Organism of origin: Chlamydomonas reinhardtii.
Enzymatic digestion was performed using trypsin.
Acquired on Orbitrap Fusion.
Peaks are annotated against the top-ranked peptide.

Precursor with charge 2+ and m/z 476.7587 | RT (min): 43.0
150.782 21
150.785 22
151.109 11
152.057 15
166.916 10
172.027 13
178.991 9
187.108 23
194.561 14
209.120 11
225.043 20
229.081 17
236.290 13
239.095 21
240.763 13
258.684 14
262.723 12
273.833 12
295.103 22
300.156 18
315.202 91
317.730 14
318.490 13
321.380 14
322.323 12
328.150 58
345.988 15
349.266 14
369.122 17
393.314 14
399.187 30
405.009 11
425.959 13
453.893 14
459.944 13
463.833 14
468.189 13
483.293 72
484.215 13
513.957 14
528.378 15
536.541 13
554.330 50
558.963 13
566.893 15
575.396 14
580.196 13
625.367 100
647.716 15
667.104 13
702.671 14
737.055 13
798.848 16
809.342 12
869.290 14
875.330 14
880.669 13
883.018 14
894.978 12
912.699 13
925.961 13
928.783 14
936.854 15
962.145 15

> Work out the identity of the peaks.
229.08: b2, 300.16: a3, 315.20: y3, 328.15: b3, 399.19: b4, 483.29: y5, 554.33: y6, 625.37: y7

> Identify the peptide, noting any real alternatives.
(ac)-ADVAAPAPAK
Probability correct: 99%
Next best: none

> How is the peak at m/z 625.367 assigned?
The peak at m/z 625.367 comes from y7, that is, the last 7 residues (AAPAPAK), charge 1+.

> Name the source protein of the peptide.
Histone H1 (ch1, Q39576), residues 2 to 11.